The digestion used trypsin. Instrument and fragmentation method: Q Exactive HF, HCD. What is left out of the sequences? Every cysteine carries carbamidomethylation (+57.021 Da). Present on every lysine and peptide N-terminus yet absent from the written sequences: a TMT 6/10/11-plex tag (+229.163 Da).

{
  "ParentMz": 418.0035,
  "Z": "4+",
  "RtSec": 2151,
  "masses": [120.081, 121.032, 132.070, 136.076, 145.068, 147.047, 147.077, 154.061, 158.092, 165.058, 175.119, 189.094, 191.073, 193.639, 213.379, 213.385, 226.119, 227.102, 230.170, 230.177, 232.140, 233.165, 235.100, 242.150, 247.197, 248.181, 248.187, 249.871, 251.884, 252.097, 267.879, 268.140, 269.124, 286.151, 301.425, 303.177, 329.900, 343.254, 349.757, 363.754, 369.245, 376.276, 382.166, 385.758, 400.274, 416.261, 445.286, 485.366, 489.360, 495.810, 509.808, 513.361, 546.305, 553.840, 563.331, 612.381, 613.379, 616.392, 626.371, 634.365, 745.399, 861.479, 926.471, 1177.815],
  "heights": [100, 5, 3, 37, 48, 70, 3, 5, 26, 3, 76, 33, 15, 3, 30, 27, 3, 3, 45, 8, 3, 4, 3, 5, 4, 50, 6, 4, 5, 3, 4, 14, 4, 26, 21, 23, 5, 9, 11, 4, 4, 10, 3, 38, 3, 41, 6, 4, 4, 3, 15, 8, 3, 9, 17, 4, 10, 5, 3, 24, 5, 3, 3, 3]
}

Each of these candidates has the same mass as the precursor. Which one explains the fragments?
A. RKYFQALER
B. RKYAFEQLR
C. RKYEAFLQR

RKYEAFLQR, labeled C.

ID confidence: near certain, 99%
Fragment matches:
m/z 120.081: imm(F)
m/z 136.076: imm(Y)
m/z 158.092: y1-NH3
m/z 175.119: y1
m/z 193.639: b1++
m/z 230.170: cleaved tag
m/z 242.150: int. LQ
m/z 286.151: y2-NH3
m/z 303.177: y2
m/z 363.754: b2-NH3++
m/z 416.261: y3
m/z 445.286: b3-NH3++
m/z 509.808: b4-NH3++
m/z 546.305: y4-NH3
m/z 553.840: b5++
m/z 563.331: y4
m/z 634.365: y5
m/z 745.399: y6-H2O
m/z 926.471: y7